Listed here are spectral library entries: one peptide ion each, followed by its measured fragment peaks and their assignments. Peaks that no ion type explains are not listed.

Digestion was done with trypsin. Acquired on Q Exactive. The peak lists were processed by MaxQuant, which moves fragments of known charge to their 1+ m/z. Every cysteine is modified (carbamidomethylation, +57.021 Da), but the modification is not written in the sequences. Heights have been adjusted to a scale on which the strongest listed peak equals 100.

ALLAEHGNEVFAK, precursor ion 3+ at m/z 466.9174
[102.055, 7][Imm-E] [110.071, 32][Imm-H] [120.081, 35][Imm-F] [129.102, 46][y(1)-H2O]
[130.086, 27][y(1)-NH3] [147.112, 39][y(1)] [157.133, 100][a(2)] [173.092, 4][int. AE-CO]
[185.128, 28][b(2)] [195.087, 3][int. HG] [200.139, 2][y(2)-H2O] [201.086, 3][int. AE]
[201.123, 8][y(2)-NH3] [218.149, 15][y(2)] [249.097, 5][int. EH-H2O] [267.108, 5][int. EH]
[301.114, 3][int. GNE] [338.145, 3][int. AEH] [365.217, 11][y(3)] [438.169, 3][int. EHGN]
[464.288, 3][y(4)] [542.753, 2][y(10)-NH3^2] [764.387, 18][y(7)] [901.449, 38][y(8)]
[1012.480, 8][y(9)-H2O] [1101.531, 13][y(10)] [1214.611, 19][y(11)]
Confidence: 99%

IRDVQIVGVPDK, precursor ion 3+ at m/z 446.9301
[101.071, 12][Imm-Q] [129.102, 22][y(1)-H2O] [130.086, 12][y(1)-NH3] [147.112, 33][y(1)]
[169.132, 12][int. VP-CO] [185.091, 3][int. PD-CO] [197.127, 7][int. VP] [213.086, 12][int. PD]
[244.128, 4][y(2)-H2O] [253.165, 6][b(2)-NH3] [262.139, 18][y(2)] [270.190, 3][b(2)]
[306.674, 4][b(5)^2] [341.180, 6][y(3)-H2O] [359.191, 100][y(3)] [368.191, 3][b(3)-NH3]
[385.217, 20][b(3)] [456.292, 3][a(4)] [484.285, 14][b(4)] [515.280, 28][y(5)]
[530.308, 4][b(10)-H2O^2] [584.349, 15][a(5)] [612.342, 83][b(5)] [697.431, 26][a(6)]
[708.396, 4][b(6)-NH3] [725.424, 23][b(6)]
Confidence: 99%